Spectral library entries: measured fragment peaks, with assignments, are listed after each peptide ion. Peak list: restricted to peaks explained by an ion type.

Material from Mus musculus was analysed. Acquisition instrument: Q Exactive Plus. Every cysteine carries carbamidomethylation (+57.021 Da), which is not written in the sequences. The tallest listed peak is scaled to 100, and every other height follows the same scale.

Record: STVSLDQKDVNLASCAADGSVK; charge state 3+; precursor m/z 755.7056
161.091|13.5 = a(2)
171.076|12.8 = b(2)-H2O
187.107|8.1 = y(4)-NH3++
189.086|23.0 = b(2)
270.144|37.3 = b(3)-H2O
357.175|11.9 = b(4)-H2O
375.186|8.7 = b(4)
390.233|31.1 = y(4)
404.185|7.6 = y(8)++
505.259|15.2 = y(5)
576.296|25.0 = y(6)
594.296|9.9 = b(11)++
647.333|33.8 = y(7)
650.839|12.7 = b(12)++
807.363|29.0 = y(8)
823.398|7.3 = y(16)-NH3++
889.421|7.7 = y(17)++
894.395|100.0 = y(9)
965.429|64.9 = y(10)
974.474|16.1 = b(9)
989.477|18.6 = y(19)++
1073.543|16.0 = b(10)
1078.515|13.3 = y(11)
1187.585|27.1 = b(11)
1192.558|14.9 = y(12)
1406.652|9.6 = y(14)
Confidence: confident, 99%

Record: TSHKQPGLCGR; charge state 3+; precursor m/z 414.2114
86.097|100.0 = imm(L/I)
101.071|30.2 = imm(Q)
110.071|90.2 = imm(H)
161.091|37.1 = a(2)
175.119|45.1 = y(1)
232.140|24.3 = y(2)
330.167|55.6 = y(6)++
351.516|36.6 = y(9)+++
380.529|40.6 = y(10)+++
392.170|84.8 = y(3)
505.253|53.4 = y(4)
526.775|30.9 = y(9)++
562.273|66.7 = y(5)
659.327|99.5 = y(6)
Confidence: confident, 99%

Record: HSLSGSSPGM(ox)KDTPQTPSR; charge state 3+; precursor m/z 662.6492
175.119|29.5 = y(1)
225.098|91.0 = b(2)
338.181|14.1 = b(3)
359.203|28.1 = y(3)
569.272|14.6 = b(6)
633.829|14.3 = y(12)-CH4SO++
638.294|20.4 = b(7)-H2O
641.320|73.3 = parent-CH4SO+++
656.297|20.1 = b(7)
656.650|39.1 = parent-H2O+++
665.823|36.4 = y(12)++
685.361|100.0 = y(6)
709.340|15.0 = y(13)++
786.410|51.9 = y(7)
810.373|15.8 = b(9)
824.886|17.3 = y(16)++
849.418|23.9 = y(17)-CH4SO++
881.424|26.6 = y(17)++
892.946|38.9 = y(18)-CH4SO++
893.435|33.9 = y(18)-CH4SO++ M+1
901.435|55.3 = y(8)
924.943|32.2 = y(18)++
1029.535|16.9 = y(9)
1030.546|18.8 = y(9) M+1
Confidence: confident, 99%